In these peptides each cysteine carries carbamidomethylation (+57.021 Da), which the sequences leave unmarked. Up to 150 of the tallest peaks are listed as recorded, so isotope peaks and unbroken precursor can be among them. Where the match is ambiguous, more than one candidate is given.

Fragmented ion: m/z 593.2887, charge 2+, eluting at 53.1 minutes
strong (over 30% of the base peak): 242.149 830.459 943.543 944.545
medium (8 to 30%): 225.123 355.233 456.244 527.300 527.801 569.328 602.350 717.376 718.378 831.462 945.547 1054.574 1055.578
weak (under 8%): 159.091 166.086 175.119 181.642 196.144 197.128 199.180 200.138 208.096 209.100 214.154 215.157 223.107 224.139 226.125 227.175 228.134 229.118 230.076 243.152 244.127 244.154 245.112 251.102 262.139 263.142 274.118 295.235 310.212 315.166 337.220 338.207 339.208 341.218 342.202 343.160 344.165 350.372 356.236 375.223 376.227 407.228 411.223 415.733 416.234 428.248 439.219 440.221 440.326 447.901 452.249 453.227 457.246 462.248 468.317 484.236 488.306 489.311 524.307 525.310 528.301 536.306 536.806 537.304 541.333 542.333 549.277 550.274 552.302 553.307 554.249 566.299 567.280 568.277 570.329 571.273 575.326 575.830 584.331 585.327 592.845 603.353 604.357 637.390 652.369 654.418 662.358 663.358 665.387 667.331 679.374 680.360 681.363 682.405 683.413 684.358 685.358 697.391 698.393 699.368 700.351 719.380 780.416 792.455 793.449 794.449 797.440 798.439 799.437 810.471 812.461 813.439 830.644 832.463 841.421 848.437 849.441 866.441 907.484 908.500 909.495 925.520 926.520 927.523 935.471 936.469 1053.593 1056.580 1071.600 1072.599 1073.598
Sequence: SYSWLSWTR - highly likely, 90%
Chemical formula: C56H76N14O15
Theoretical neutral mass: 1184.5615 Da
Error: +1.2 ppm
Bonds covered: 6 of 8
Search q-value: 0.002
Species: Saccharomyces cerevisiae
Precursor neutral mass: 1184.563 Da
Residues whose order the peaks leave open: S1-Y2, W7-T8
Peak identities: 175.119: y1, 462.248: y3, 549.277: y4, 662.358: y5, 848.437: y6, 935.471: y7, 251.102: b2, 223.107: a2, 159.091: imm W, 663.358: y5 13C, 849.441: y6 13C, 936.469: y7 13C
Probable second peptide in the scan: IQLIDNLLDK (2+), giving 242.149: b2, 262.139: y2, 355.233: b3, 375.223: y3, 468.317: b4, 488.306: y4, 602.350: y5, 697.391: b6, 717.376: y6, 810.471: b7, 830.459: y7, 943.543: y8, 1071.600: y9

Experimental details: The biological source of the sample is Saccharomyces cerevisiae. Sample details: strain: BY4741; material: isolated vacuoles; genotype: wild type; time: stationary phase. Enzyme: trypsin. Which instrument and fragmentation? Orbitrap Eclipse and HCD.